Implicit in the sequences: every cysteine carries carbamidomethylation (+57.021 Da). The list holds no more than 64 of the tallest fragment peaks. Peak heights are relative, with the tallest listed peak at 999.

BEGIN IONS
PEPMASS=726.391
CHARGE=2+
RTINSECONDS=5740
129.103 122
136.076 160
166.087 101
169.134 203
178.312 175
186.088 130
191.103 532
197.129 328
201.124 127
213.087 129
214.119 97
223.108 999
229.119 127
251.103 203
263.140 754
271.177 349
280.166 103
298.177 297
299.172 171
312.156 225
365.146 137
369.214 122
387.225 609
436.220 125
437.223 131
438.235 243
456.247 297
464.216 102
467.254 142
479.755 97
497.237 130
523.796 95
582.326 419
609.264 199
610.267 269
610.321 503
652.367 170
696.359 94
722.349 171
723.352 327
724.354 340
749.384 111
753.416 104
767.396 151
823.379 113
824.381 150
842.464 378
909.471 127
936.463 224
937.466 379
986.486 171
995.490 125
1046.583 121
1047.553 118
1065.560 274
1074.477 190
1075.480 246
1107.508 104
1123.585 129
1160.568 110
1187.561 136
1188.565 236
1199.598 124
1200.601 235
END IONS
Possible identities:
  AGGLPDVPVTSAPVTA [90%]
PTMs: none
Molecular formula: C64H106N16O22
Calculated mass: 1450.7668 Da
Share of listed intensity explained: 32%
Bond coverage: 5 of 15
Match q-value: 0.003
Organism: Homo sapiens
Cleavage: one end was not made by the enzyme
Order not fixed by the main ion series: A1-G3, P5-V7, P8-A12, P13-V14, T15-A16
Fragment assignments: b3 (186.088); y2 (191.103); a4 (271.177); internal PVT-18 (280.166); internal PVT (298.177); b4 (299.172); internal PDV (312.156); y4-18 (369.214); y4 (387.225); internal PVTSA (456.247); a7 (582.326); b7 (610.321); y9 (842.464); b12-18 (1047.553); b12 (1065.560)

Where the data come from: Origin (species): Homo sapiens. Conditions of this sample: method: Orbitrap Fusion Lumos, chymotrypsin digest, EThcD. Proteins were proteolysed with chymotrypsin. Frag. method: HCD.